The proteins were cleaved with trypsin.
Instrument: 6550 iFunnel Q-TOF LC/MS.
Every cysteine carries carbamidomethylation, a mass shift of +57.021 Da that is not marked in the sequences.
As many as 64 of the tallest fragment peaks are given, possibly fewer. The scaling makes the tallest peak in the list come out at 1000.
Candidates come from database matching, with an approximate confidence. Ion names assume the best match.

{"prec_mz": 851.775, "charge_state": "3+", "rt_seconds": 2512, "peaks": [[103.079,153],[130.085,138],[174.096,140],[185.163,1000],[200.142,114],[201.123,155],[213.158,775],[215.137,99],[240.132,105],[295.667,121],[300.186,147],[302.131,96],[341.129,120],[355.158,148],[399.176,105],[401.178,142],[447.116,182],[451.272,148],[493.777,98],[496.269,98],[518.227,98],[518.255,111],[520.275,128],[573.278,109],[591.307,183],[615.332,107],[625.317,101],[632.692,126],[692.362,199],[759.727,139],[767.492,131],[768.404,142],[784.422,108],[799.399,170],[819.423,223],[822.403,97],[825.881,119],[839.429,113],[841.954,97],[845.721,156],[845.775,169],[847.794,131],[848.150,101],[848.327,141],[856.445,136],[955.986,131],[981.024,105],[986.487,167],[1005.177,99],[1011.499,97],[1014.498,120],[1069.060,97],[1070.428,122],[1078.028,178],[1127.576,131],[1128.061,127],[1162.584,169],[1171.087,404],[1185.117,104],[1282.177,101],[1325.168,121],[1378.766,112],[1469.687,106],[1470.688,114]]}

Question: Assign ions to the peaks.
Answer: 520.275 is y4, 591.307 is y5, 692.362 is y6, 839.429 is y7, 986.487 is y8, 1469.687 is y12, 799.399 is y13^2, 955.986 is y16^2, 1078.028 is y18^2, 1127.576 is y19^2, 1171.087 is y20^2, 213.158 is b2, 300.186 is b3, 784.422 is b14^2, 130.085 is y1-NH3, 822.403 is y7-NH3, 1011.499 is y17-H2O^2, 1162.584 is y20-NH3^2, 496.269 is b5-H2O, 625.317 is b6-H2O, 185.163 is a2, 845.775 is p-H2O^3, 201.123 is int. LS, 302.131 is int. SVD, 355.158 is int. PEQ, 1470.688 is y12 isotope

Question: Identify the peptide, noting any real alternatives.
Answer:
1. VLSVDESIIKPEQEFFTAPFEK | 99%

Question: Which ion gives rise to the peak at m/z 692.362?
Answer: The ion y6 accounts for m/z 692.362: the last 6 residues (TAPFEK), charge 1+.